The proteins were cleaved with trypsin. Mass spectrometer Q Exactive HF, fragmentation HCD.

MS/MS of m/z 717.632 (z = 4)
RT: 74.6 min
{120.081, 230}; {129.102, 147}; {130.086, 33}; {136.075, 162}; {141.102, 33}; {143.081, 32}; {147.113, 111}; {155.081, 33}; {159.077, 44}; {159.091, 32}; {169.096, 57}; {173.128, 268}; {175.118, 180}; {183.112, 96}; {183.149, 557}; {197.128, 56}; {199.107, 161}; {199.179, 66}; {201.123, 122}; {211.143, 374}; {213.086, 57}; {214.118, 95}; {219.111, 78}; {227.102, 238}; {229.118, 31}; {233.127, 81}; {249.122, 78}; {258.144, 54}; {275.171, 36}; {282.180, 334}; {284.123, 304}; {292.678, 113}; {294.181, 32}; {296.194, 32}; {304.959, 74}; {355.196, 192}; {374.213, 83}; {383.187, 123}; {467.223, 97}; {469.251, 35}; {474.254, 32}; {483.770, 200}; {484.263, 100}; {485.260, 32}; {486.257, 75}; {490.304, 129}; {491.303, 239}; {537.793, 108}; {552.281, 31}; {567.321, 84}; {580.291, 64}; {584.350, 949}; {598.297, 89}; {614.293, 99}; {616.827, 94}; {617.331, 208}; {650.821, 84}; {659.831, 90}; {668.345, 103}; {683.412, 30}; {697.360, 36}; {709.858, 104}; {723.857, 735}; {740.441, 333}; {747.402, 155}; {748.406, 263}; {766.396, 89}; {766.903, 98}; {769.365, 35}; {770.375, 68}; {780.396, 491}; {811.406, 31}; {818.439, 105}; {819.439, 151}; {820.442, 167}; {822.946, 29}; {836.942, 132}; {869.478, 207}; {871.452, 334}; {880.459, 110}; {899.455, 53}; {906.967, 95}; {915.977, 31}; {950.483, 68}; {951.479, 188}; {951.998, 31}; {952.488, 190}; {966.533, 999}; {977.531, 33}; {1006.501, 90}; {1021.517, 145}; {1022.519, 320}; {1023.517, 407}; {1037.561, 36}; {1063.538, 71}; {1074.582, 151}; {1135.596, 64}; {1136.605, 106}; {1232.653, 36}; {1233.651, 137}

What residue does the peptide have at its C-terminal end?
Arginine, symbol R.

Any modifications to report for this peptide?
No reportable modification.

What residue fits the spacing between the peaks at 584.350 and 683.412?
Subtraction gives 99.062, which matches the residue mass of valine (V) (99.068).

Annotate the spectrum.
y1 +R at 175.118; y3 +AQ at 374.213; y5 +PL at 584.350; y5++ at 292.678; y6 +V at 683.412; y7 +G at 740.441; y8 +E at 869.478; y9 +P at 966.533; y9++ at 483.770; y10 +A at 1037.561; b2 +DL at 229.118; b4 +TH at 467.223; b5 +F at 614.293; b7 +GV at 770.375; b9 +VH at 1006.501; b10 +G at 1063.538; b13++ +PSA at 659.831; b14++ +Q at 723.857; b15++ +L at 780.396; b16++ +L at 836.942; b17++ +S at 880.459; b18++ +A at 915.977; b19++ +A at 951.479; y5-NH3 at 567.321; b13-H2O++ at 650.821; b17-H2O++ at 871.452; b18-H2O++ at 906.967; a2 at 201.123; int AP-CO at 141.102; int AA at 143.081; int GP at 155.081; int SA at 159.077; int AP at 169.096; int PL-CO at 183.149; int VP at 197.128; int PE-CO at 199.107; int PL at 211.143; int PE at 227.102; int PLA at 282.180; int PEG at 284.123; imm. F at 120.081

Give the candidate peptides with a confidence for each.
DLTHFGVVHGPSAQLLSAAPEGVPLAQR
Confidence: 99%

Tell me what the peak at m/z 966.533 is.
m/z 966.533 is due to y9, that is, the last 9 residues (PEGVPLAQR), charge 1+.

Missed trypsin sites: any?
Missed cleavages: none.